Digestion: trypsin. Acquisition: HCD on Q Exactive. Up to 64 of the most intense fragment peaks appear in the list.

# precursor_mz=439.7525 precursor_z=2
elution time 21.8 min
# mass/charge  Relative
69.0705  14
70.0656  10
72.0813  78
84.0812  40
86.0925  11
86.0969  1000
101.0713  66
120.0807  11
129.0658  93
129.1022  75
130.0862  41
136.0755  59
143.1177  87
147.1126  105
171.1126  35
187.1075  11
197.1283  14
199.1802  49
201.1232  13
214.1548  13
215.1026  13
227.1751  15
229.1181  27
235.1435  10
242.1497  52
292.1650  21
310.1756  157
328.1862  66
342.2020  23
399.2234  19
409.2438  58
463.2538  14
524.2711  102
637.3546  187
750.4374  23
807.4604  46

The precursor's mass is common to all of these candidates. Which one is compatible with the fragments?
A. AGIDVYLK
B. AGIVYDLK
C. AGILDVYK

Answer: C (AGILDVYK). In terms of matched b and y ions, the counts are 6 for A, 6 for B and 9 for C.

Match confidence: 0.99
Explained peaks: immonium L/I at 86.10; y5 at 637.35; y2 at 310.18; y1 at 147.11; y4 at 524.27; b2 at 129.07; int(GI-CO) at 143.12; immonium V at 72.08; y1-H2O at 129.10; a2 at 101.07; int(LDV) at 328.19; immonium Y at 136.08; y3 at 409.24; b3 at 242.15; int(IL-CO) at 199.18; y7 at 807.46; y1-NH3 at 130.09; immonium K-NH3 at 84.08; int(GI) at 171.11; int(LD) at 229.12; y6 at 750.44; int(ILD) at 342.20; y2-H2O at 292.17; int(GILD) at 399.22; int(IL) at 227.18; a3 at 214.15; int(DV) at 215.10; int(LD-CO) at 201.12; int(DV-CO) at 187.11